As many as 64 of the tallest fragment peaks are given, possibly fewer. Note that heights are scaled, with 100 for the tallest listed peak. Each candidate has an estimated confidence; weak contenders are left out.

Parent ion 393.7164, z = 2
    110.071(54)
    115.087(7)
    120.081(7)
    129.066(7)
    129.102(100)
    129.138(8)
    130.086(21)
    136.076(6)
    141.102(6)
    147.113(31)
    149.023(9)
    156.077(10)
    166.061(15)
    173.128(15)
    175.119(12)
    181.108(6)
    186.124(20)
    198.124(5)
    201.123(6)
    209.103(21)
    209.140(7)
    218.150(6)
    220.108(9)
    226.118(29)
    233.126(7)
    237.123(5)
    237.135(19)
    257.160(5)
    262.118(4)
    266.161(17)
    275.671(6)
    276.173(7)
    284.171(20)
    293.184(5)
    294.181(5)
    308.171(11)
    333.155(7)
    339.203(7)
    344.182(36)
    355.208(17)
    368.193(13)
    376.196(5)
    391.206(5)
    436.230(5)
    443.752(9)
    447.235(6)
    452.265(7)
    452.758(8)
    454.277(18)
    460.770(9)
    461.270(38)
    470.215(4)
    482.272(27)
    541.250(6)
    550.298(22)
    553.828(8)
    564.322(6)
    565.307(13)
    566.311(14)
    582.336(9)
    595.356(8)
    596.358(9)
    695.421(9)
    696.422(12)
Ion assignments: 147.11 [y1], 218.15 [y2], 550.30 [y5], 344.18 [y6++], 237.14 [b2], 129.10 [y1-H2O], 130.09 [y1-NH3], 201.12 [y2-NH3], 209.14 [a2], 333.16 [int. FNA], 470.22 [int. HFNA], 110.07 [imm H], 120.08 [imm F]
Hits:
1. VHFNAAK | good
Elemental formula: C36H55N11O9
Explained intensity: 37%
Backbone bonds with an ion: 4 of 6
Taxon: Phaffia rhodozyma
Precursor neutral mass: 785.418 Da

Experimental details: In terms of species, the sample is from Phaffia rhodozyma. Digested with trypsin. Fragmentation by HCD; spectra measured on Q Exactive HF-X.